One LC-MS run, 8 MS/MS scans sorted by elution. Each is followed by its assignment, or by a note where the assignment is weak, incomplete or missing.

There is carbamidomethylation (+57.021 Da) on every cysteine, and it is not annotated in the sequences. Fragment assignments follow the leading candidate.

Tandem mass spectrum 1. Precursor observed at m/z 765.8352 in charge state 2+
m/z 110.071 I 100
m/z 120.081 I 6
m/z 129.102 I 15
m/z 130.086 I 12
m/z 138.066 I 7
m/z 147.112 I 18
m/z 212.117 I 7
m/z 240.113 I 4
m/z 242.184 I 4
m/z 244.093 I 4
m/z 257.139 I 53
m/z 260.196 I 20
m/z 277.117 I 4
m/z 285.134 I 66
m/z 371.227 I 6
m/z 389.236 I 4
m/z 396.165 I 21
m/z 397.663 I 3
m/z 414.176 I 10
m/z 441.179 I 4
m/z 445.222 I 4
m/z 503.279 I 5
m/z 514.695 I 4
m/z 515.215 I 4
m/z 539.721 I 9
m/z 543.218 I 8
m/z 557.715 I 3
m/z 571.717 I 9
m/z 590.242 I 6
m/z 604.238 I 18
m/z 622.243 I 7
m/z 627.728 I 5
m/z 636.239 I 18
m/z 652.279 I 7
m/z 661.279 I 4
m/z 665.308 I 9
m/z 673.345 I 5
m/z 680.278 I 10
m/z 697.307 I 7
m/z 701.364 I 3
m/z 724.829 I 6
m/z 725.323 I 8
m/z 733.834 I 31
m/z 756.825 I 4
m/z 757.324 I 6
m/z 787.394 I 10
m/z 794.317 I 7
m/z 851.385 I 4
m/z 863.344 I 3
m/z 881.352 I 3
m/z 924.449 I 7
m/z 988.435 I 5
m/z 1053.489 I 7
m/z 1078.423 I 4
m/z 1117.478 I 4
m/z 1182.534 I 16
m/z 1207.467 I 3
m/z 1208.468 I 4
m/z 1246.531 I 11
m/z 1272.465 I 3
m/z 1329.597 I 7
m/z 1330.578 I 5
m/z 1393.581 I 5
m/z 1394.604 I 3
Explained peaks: 110.07 H immonium | 120.08 F immonium | 129.10 y1-H2O | 130.09 y1-NH3 | 147.11 y1 | 242.18 y2-H2O | 244.09 internal NE | 257.14 a2 | 260.20 y2 | 277.12 internal FE | 285.13 b2 | 371.23 y3-H2O | 389.24 y3 | 396.17 b3-H2O | 397.66 b6^2 | 414.18 b3 | 441.18 b7^2 | 503.28 y4 | 514.70 b8^2 | 543.22 b4 | 571.72 b9^2 | 627.73 b10-NH3^2 | 636.24 b10^2 | 652.28 a5 | 665.31 y11-CH4SO^2 | 673.35 y6-CH4SO | 680.28 b5 | 697.31 y11^2 | 733.83 parent-CH4SO^2 | 756.83 parent-H2O^2 | 757.32 parent-NH3^2 | 787.39 y7-CH4SO | 794.32 b6 | 851.39 y7 | 863.34 b7-H2O | 881.35 b7 | 924.45 y8-CH4SO | 988.44 y8 | 1053.49 y9-CH4SO | 1078.42 b9-CH4SO | 1117.48 y9 | 1182.53 y10-CH4SO | 1207.47 b10-CH4SO | 1208.47 b10-CH4SO M+1 | 1246.53 y10 | 1329.60 y11-CH4SO
Best candidate: HFEEHNSM[+15.9949]NELK, probability 0.99
Monoisotopic mass: 1529.6569 Da
Precursor mass error: -0.7 ppm
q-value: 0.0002
Source protein: Nucleolar and spindle-associated protein 1 (NUSAP1, Q9BXS6)

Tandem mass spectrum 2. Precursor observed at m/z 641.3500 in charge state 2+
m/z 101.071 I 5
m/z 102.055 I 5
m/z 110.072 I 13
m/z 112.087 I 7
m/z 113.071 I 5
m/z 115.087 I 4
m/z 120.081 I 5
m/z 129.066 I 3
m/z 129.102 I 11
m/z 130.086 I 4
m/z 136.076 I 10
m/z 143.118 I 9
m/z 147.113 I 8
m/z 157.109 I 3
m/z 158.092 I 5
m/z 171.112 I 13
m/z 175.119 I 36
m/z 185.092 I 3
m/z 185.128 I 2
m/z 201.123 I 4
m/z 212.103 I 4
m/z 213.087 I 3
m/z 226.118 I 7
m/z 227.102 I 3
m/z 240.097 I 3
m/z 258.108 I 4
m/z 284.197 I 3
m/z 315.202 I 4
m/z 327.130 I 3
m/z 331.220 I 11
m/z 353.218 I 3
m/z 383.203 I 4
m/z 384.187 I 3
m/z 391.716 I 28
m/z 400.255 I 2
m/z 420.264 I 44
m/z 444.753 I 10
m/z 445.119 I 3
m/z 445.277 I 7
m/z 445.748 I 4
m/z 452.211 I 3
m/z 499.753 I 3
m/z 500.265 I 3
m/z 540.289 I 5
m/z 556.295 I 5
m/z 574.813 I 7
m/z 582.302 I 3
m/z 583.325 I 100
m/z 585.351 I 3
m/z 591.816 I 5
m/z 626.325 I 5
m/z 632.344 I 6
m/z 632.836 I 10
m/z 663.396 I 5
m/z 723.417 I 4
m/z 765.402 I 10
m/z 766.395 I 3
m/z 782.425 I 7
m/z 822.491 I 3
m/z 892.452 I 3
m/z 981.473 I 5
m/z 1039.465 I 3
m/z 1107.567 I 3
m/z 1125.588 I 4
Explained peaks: 101.07 Q immonium | 102.06 E immonium | 112.09 R-NH3 immonium | 143.12 a2 | 157.11 y1-H2O | 158.09 y1-NH3 | 171.11 b2 | 175.12 y1 | 284.20 b3 | 331.22 y2 | 353.22 b4-H2O | 383.20 y6-NH3^2 | 391.72 y6^2 | 452.21 internal EPQP | 499.75 y8^2 | 540.29 y4-NH3 | 556.30 y9^2 | 591.82 y10^2 | 632.34 parent-H2O^2 | 632.84 parent-NH3^2 | 765.40 y6-NH3 | 782.43 y6 | 981.47 y8-NH3 | 1107.57 b10
Best candidate: VALSEPQPERR, probability 0.99
Monoisotopic mass: 1280.6837 Da
Precursor mass error: +1.4 ppm
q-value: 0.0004
Source protein: Serrate RNA effector molecule homolog (SRRT, Q9BXP5)

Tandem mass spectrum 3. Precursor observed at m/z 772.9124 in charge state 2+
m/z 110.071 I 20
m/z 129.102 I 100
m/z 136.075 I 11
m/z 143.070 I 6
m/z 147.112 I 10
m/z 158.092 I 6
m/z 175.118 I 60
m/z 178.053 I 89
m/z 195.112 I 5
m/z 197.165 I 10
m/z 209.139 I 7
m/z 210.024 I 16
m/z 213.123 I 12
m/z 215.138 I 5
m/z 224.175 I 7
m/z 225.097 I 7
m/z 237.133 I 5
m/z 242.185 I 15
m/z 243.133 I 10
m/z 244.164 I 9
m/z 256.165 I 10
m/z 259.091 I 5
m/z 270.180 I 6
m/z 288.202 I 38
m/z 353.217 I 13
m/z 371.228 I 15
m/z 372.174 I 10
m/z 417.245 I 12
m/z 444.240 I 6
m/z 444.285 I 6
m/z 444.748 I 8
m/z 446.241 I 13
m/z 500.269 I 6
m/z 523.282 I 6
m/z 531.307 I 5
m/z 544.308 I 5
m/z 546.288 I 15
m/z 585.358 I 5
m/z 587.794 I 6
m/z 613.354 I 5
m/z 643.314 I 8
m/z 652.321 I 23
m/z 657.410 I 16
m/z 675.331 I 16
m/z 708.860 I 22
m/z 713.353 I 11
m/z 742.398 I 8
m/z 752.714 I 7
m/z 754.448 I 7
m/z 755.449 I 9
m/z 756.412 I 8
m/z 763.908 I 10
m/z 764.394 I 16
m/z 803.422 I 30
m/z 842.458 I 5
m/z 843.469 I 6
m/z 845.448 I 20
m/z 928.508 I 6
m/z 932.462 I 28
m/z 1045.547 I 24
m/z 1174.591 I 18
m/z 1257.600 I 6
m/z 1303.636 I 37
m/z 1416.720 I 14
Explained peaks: 158.09 y1-NH3 | 175.12 y1 | 215.14 internal LE-CO | 224.18 b2-H2O | 242.19 b2 | 243.13 internal LE | 259.09 internal EE | 288.20 y2 | 353.22 b3-H2O | 371.23 b3 | 372.17 internal LEE | 417.25 y3 | 500.27 b4 | 523.28 y8^2 | 546.29 y4 | 585.36 a5 | 587.79 y9^2 | 613.35 b5 | 643.31 y10-H2O^2 | 652.32 y10^2 | 675.33 y5 | 708.86 y11^2 | 742.40 b6 | 763.91 parent-H2O^2 | 764.39 parent-NH3^2 | 803.42 y6 | 932.46 y7 | 1045.55 y8 | 1174.59 y9 | 1257.60 b10 | 1303.64 y10 | 1416.72 y11
Best candidate: KLEELEKEEELR, probability 0.99
Monoisotopic mass: 1543.8094 Da
Precursor mass error: +0.6 ppm
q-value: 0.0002
Source protein: GTP-binding protein 4 (GTPBP4, Q9BZE4)

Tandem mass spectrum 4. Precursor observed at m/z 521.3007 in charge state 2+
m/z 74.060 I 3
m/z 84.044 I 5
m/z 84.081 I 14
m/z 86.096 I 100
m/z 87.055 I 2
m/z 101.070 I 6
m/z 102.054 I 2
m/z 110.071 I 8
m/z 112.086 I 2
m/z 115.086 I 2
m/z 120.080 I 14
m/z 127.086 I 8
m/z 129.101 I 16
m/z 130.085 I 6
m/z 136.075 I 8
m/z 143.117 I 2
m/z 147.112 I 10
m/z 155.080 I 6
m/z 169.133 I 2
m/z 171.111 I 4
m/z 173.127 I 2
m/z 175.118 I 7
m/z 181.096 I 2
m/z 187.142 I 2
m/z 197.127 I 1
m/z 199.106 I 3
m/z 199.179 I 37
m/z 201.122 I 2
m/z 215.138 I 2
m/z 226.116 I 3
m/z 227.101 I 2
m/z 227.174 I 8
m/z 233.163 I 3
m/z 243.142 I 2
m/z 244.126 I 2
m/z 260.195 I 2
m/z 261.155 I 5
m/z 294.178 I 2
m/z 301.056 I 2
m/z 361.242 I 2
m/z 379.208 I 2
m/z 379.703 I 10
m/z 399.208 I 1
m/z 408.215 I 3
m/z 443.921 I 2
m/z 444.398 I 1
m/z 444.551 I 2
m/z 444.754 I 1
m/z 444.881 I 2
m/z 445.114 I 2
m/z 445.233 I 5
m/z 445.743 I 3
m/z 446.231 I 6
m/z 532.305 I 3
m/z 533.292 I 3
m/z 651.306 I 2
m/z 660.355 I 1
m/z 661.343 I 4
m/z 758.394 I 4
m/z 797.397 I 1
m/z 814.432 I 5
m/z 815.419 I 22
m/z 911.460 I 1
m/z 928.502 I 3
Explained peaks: 84.04 Q-NH3 immonium | 84.08 K-NH3 immonium | 86.10 L/I immonium | 101.07 Q immonium | 129.10 y1-H2O | 130.09 y1-NH3 | 143.12 internal LG-CO | 147.11 y1 | 171.11 internal LG | 173.13 internal SL-CO | 199.18 a2 | 201.12 internal SL | 226.12 internal QP | 227.17 b2 | 379.70 y7^2 | 399.21 y8-H2O^2 | 408.22 y8^2 | 758.39 y7 | 815.42 y8 | 928.50 y9
Best candidate: LLGDASLQPK, probability 0.85
Monoisotopic mass: 1040.5866 Da
Precursor mass error: +0.2 ppm
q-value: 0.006
Source protein: Coiled-coil domain-containing protein 17 (CCDC17, Q96LX7)

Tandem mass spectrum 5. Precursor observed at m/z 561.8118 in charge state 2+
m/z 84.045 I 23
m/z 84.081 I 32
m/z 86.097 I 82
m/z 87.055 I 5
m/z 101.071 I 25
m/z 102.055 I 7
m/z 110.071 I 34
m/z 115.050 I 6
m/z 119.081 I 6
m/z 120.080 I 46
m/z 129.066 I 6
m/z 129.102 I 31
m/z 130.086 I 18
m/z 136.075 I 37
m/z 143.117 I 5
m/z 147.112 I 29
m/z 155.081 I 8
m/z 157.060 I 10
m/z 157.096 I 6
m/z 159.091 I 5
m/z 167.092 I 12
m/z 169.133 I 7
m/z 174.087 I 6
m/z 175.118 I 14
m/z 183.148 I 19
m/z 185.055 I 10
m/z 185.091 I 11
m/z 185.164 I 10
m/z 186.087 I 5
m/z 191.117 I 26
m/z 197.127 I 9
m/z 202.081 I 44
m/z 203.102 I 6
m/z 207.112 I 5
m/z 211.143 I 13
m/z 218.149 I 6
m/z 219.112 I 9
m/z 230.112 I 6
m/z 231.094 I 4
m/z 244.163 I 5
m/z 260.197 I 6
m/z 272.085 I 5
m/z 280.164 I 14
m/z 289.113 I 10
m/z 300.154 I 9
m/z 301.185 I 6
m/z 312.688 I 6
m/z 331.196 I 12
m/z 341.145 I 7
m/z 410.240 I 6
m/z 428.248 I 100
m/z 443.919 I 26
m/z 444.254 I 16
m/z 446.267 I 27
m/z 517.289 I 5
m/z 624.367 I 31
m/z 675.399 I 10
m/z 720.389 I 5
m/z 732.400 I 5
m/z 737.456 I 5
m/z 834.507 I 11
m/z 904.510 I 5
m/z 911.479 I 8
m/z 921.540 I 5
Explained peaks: 84.08 K-NH3 immonium | 86.10 L/I immonium | 87.06 N immonium | 129.10 y1-H2O | 130.09 y1-NH3 | 147.11 y1 | 174.09 a2 | 185.06 b2-NH3 | 202.08 b2 | 272.09 b3-NH3 | 289.11 b3 | 312.69 y6^2 | 331.20 y3 | 410.24 y4-H2O | 428.25 y4 | 624.37 y6 | 737.46 y7 | 834.51 y8 | 904.51 y9-NH3 | 921.54 y9
Best candidate: SNSPLPVPPSK, probability 0.99
Monoisotopic mass: 1121.6081 Da
Precursor mass error: +0.9 ppm
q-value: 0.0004
Source protein: Serine/arginine-rich splicing factor 6 (SRSF6, Q13247)

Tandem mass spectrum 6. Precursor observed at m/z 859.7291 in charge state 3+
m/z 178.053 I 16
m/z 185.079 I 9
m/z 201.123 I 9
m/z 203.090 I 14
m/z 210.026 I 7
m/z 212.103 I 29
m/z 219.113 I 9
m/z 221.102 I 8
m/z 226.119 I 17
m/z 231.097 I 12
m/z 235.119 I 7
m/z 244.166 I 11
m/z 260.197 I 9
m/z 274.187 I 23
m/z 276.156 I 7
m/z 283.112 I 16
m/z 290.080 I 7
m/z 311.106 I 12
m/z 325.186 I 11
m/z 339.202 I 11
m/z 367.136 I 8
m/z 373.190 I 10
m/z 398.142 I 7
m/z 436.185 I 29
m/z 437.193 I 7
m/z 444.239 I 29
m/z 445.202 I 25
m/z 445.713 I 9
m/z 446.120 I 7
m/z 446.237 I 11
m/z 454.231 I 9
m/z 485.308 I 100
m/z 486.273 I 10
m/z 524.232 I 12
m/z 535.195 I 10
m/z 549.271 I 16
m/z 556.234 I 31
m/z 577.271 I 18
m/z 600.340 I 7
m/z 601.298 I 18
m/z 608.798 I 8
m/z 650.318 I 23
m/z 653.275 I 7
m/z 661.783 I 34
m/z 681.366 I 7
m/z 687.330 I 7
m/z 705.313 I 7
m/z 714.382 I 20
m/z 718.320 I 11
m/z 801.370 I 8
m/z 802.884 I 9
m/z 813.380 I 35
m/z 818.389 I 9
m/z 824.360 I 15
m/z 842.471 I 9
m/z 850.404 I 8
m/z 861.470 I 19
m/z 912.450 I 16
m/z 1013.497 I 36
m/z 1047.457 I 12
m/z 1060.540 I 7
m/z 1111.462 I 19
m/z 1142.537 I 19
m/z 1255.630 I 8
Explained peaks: 276.16 y2 | 283.11 a2 | 311.11 b2 | 325.19 internal PNL | 367.14 internal HND | 398.14 b3 | 436.19 y3 | 454.23 internal PNLE | 535.20 b4 | 549.27 y4 | 556.23 b9^2 | 577.27 internal PLHND | 650.32 y5 | 653.28 b11-NH3^2 | 661.78 b11^2 | 718.32 b12^2 | 813.38 y6 | 818.39 b7-CH4SO | 824.36 b14-H2O^2 | 912.45 y7 | 1013.50 y8 | 1111.46 b9 | 1142.54 y9 | 1255.63 y10
Best candidate: M[+15.9949]YSHPLHNDPNLETVYTLCEK, probability 0.99
Monoisotopic mass: 2576.1676 Da
Precursor mass error: -0.8 ppm
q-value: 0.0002
Source protein: Exosome RNA helicase MTR4 (MTREX, P42285)

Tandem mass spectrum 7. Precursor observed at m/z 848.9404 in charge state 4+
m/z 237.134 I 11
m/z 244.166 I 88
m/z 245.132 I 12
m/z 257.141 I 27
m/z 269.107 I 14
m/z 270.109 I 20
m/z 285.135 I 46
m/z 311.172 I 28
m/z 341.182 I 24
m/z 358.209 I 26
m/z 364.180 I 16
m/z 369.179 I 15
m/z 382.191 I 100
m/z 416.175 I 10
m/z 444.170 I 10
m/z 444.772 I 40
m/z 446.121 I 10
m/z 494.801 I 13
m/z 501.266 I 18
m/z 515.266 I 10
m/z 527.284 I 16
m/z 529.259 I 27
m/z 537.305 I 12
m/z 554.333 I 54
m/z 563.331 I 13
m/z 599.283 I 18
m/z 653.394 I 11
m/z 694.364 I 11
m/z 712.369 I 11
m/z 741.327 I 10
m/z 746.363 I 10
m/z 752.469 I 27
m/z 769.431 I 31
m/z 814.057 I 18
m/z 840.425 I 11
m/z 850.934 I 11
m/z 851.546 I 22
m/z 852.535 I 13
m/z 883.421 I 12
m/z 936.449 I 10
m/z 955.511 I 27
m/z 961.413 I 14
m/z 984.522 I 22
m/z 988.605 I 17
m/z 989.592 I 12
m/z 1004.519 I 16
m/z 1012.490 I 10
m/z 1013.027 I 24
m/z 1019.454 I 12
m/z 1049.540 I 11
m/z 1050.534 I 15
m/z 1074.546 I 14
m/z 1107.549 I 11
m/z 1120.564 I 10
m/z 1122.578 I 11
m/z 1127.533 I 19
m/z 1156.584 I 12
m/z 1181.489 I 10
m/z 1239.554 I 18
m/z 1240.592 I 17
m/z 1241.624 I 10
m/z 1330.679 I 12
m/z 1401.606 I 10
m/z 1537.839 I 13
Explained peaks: 237.13 internal VH | 244.17 y2 | 245.13 b2 | 257.14 internal HF-CO | 269.11 internal MH | 285.14 internal HF | 311.17 internal PVN | 341.18 y3-NH3 | 358.21 y3 | 364.18 b6^2 | 382.19 b3 | 416.18 internal MHF | 494.80 y9^2 | 501.27 a4 | 529.26 b4 | 537.31 y5-NH3 | 554.33 y5 | 563.33 y10^2 | 599.28 internal PTWVD | 653.39 y6 | 712.37 internal PTWVDL | 752.47 y7 | 769.43 y14^2 | 851.55 y8 | 955.51 y26^3 | 984.52 y18^2 | 988.61 y9 | 1004.52 y27^3 | 1012.49 b8 | 1013.03 y19^2 | 1050.53 b28^3 | 1127.53 b9 | 1537.84 y14
Best candidate: IMHFPTWVDLKGEDSVPDTVHHVVVPVNPK, probability 0.99
Monoisotopic mass: 3391.7387 Da
Precursor mass error: -1.8 ppm
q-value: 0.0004
Source protein: ATP-dependent RNA helicase DDX1 (DDX1, Q92499)

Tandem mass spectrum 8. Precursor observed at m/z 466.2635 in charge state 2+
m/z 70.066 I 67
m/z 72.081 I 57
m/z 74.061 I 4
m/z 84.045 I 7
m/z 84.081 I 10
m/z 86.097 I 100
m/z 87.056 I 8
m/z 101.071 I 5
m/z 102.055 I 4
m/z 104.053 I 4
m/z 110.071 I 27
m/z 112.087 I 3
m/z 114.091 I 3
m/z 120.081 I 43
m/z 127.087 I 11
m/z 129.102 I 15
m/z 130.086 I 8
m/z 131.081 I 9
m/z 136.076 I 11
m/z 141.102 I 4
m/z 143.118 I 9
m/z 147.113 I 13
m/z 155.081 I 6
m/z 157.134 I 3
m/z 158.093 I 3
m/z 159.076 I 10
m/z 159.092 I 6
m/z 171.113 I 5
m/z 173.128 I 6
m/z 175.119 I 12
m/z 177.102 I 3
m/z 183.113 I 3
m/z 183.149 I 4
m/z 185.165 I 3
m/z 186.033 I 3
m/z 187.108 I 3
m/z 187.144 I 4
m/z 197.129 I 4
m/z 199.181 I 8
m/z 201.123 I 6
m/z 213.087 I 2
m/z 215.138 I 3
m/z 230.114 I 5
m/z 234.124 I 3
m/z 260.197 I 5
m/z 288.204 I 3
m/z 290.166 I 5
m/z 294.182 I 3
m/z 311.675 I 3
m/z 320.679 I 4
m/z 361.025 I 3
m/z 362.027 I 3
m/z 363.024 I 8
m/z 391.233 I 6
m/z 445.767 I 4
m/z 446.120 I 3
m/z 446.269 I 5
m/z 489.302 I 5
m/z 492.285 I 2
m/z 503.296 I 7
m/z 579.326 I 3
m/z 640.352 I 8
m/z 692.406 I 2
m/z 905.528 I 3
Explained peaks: 84.05 E-H2O immonium | 84.08 K-NH3 immonium | 86.10 L/I immonium | 102.06 E immonium | 112.09 R-NH3 immonium | 129.10 y1-H2O | 130.09 y1-NH3 | 147.11 y1 | 173.13 a2 | 183.11 b2-H2O | 201.12 b2 | 260.20 y2 | 446.27 y4
Best candidate: ISREEGLK, probability 0.45; else LSREEGIK, probability 0.45
Mass alone cannot separate the I and L versions.

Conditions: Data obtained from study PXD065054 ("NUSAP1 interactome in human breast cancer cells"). The sample comes from Homo sapiens. Anti-Flag magnetic bead IP from NETN lysate of MDA-MB-231 Flag-NUSAP1 cells (MG132 10 µM, 6 h); SDS-PAGE, in-gel trypsin digestion; nanoLC (EASY-nLC 1000) coupled to Q Exactive Plus; Proteome Discoverer. The sample: strain: MDA-MB-231; material: cell lysate; genotype: stable Flag-NUSAP1 expression; health: triple-negative breast cancer; treatment: MG132; dose: 10 µM; time: 6 h; extract: anti-Flag immunoprecipitation. enzyme=trypsin. Peptides were fragmented with HCD.